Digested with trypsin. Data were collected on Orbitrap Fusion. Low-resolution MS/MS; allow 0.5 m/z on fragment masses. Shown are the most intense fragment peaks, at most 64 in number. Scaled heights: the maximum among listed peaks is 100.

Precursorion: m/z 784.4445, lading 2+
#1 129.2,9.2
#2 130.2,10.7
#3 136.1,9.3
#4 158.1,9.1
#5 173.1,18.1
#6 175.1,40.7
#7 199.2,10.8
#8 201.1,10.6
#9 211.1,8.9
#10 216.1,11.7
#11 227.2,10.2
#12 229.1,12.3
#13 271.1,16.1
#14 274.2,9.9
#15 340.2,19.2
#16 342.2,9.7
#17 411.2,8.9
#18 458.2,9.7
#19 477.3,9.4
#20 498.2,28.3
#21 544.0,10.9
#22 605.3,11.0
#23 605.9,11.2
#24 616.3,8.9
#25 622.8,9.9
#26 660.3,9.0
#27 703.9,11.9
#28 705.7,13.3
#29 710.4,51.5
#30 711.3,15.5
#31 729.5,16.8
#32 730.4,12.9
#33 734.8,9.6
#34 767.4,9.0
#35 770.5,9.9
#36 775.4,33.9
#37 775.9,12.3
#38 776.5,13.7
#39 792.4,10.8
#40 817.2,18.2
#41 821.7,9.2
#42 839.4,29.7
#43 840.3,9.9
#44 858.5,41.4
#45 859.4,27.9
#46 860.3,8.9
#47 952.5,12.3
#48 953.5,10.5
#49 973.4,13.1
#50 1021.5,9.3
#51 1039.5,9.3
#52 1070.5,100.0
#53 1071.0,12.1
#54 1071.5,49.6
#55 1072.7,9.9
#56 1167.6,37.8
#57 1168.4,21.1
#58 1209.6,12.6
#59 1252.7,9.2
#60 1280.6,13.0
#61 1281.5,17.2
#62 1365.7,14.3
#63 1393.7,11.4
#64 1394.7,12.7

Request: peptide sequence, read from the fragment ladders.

Precursor m/z 784.4445, charge 2+, neutral mass 1566.874 Da.

In the y series, reading runs from the C-terminus and begins at water plus a proton (19.018):
y1 175.1: +156.1 = R
y(n) 616.3: +441.2 = a gap, not read here
y(n) 729.5: +113.2 = L/I
y(n) 858.5: +129.0 = E
y(n) 973.4: +114.9 = D
y(n) 1070.5: +97.1 = P
From the final y ion to the whole peptide (MH+): 497.4 = a gap, not read here

b series, reading in from the N-terminus, initial value a proton (1.007):
b2 229.1: +228.1 = maybe D + L/I, or E + V, or M + P, or N + N; order not shown
b3 342.2: +113.1 = L/I
b4 498.2: +156.0 = R
b6 710.4: +212.2 = maybe D + P, or L/I + V; order not shown
b7 839.4: +129.0 = E
b8 952.5: +113.1 = L/I
b9 1039.5: +87.0 = S
b10 1167.6: +128.1 = K/Q
b11 1280.6: +113.0 = L/I
b12 1393.7: +113.1 = L/I
From the last b ion up to MH+ less water: 156.2 = R

Reading, N- to C-terminus: <gap 228.1>LRPDELS(K/Q)LLR (unresolved stretches are given as masses). I and L are not distinguished.

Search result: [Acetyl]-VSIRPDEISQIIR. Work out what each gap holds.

Gap 228.1 -> [Acetyl]-VS (228.111)
Its calculated mass is 1566.873 Da, and the precursor gives 1566.874.

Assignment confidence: 99%
Peak annotations: 175.1 y1, 616.3 y5, 729.5 y6, 858.5 y7, 973.4 y8, 1070.5 y9, 229.1 b2, 342.2 b3, 498.2 b4, 710.4 b6, 839.4 b7, 952.5 b8, 1039.5 b9, 1167.6 b10, 1280.6 b11, 1393.7 b12, 158.1 y1-NH3, 1209.6 y10-NH3, 211.1 b2-H2O, 1021.5 b9-H2O, 201.1 a2, 1252.7 a11, 1365.7 a12, 775.4 precursor-H2O++, 711.3 b6 M+1, 840.3 b7 M+1, 859.4 y7 M+1, 1168.4 b10 M+1